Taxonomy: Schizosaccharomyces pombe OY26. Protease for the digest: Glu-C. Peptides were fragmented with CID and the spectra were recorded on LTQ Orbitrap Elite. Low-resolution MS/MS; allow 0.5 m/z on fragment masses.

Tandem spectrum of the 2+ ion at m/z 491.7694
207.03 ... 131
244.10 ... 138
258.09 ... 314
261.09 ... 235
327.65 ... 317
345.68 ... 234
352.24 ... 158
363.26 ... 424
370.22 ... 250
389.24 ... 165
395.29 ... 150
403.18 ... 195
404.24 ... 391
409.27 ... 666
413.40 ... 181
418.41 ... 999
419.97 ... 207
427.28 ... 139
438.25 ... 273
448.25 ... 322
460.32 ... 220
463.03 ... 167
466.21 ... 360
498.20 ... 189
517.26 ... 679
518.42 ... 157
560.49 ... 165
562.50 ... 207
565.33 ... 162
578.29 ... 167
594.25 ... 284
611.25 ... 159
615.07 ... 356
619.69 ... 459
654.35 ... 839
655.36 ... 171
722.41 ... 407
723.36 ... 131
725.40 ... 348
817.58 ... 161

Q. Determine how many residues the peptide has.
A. 10 residues.

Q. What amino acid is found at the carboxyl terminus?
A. E, that is, glutamate.

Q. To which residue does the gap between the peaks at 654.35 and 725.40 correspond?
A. Gap 71.05: alanine (A), residue mass 71.04.

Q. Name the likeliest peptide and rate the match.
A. SGIAHGAKLE
ID confidence: 99%
Alternative assignments: none close

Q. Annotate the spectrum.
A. 261.09 -> y2, 389.24 -> y3, 460.32 -> y4, 517.26 -> y5, 654.35 -> y6, 327.65 -> y6^2, 725.40 -> y7, 363.26 -> y7^2, 419.97 -> y8^2, 258.09 -> b3, 466.21 -> b5, 594.25 -> b7, 722.41 -> b8, 418.41 -> b9^2, 244.10 -> y2-NH3, 438.25 -> a5, 448.25 -> y9^2 or b5-H2O, 518.42 -> y5+i, 655.36 -> y6+i, 723.36 -> b8+i